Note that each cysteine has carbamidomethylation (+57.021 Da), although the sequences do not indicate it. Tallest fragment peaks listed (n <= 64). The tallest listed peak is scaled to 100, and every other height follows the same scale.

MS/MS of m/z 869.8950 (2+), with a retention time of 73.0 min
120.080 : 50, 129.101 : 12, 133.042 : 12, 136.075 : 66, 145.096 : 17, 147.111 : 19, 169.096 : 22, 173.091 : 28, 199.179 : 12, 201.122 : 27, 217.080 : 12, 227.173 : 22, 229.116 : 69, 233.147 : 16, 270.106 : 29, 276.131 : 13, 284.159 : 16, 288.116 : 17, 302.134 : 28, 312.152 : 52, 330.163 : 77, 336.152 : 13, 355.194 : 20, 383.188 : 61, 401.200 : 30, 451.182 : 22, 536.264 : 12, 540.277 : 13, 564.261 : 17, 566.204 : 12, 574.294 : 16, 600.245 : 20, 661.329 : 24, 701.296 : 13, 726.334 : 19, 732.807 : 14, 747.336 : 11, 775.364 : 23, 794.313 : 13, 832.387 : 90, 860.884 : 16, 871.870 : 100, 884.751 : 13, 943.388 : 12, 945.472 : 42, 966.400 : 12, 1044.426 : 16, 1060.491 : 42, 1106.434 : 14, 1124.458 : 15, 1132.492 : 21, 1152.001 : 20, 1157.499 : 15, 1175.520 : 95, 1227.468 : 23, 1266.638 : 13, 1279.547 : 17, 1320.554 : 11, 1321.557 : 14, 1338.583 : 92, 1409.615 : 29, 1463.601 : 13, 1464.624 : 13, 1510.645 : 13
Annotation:
1175.520  y11
1338.583  y12
832.387  y8
330.163  b3
229.116  b2
136.075  immonium Y
383.188  b4-18
312.152  b3-18
120.080  immonium F
1060.491  y10
945.472  y9
401.200  b4
1409.615  y13
270.106  internal DTA-18
173.091  internal TA
201.122  a2
661.329  y6
775.364  y7
564.261  b5
145.096  internal TA-28
288.116  internal DTA
574.294  y5
860.884  precursor-18^2+
233.147  y2
1157.499  y11-18
1321.557  y12-17
794.313  b7
336.152  internal TAY
217.080  internal DT
536.264  a5
Proposed sequence: LDTAYDDLGNSGHFTI (99%)
Formula: C76H111N19O28
Monoisotopic mass: 1737.7846 Da
Explained intensity: 64%
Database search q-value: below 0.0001
Species: Homo sapiens
Order not fixed by the main ion series: L1-D2, G12-F14, T15-I16

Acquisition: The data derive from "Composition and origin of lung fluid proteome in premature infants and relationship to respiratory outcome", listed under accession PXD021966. Source species: Homo sapiens. Sample conditions: material: tracheal aspirate; clinical group: intubated premature infant with lung injury. Protease used: trypsin. MS instrument: Q Exactive | fragmentation: HCD.